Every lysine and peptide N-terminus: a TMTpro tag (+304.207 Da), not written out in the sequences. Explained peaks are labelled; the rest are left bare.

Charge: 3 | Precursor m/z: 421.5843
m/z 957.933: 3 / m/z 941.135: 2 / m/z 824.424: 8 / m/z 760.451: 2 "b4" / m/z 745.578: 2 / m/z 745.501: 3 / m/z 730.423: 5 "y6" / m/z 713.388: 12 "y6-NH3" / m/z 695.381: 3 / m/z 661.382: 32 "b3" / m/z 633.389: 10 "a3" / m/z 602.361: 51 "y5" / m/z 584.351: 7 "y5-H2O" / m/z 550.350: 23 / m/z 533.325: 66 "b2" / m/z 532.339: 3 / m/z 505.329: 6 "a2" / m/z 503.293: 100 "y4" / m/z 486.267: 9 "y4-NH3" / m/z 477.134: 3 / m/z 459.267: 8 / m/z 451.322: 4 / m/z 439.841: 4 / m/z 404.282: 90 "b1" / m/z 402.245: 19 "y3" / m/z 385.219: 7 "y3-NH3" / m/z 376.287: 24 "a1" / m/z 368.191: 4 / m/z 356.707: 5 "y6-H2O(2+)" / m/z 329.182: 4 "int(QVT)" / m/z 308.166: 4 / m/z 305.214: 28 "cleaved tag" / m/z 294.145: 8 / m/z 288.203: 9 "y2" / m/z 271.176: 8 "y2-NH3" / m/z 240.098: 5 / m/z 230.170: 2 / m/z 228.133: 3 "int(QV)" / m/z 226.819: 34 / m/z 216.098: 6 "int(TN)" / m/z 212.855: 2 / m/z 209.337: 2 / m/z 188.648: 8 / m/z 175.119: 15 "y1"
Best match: VEQVTNLR (confidence 0.99)
Mods: only the fixed ones; Calculated mass: 1261.7315 Da; Error: -0.3 ppm; Share of listed intensity explained: 79%; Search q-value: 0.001; Protein match: Large ribosomal subunit protein uL10 (rplJ, Q6MJ05); Species: Bdellovibrio bacteriovorus; Precursor neutral mass: 1261.731 Da

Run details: The analysed material came from Bdellovibrio bacteriovorus HD100. Conditions of this sample: strain: HD100 and K-12 MG1655; material: cell pellet; genotype: wild type; medium: Ca/HEPES buffer. Peptides were produced with trypsin as the protease. The mass spectrometer was Orbitrap Fusion Lumos.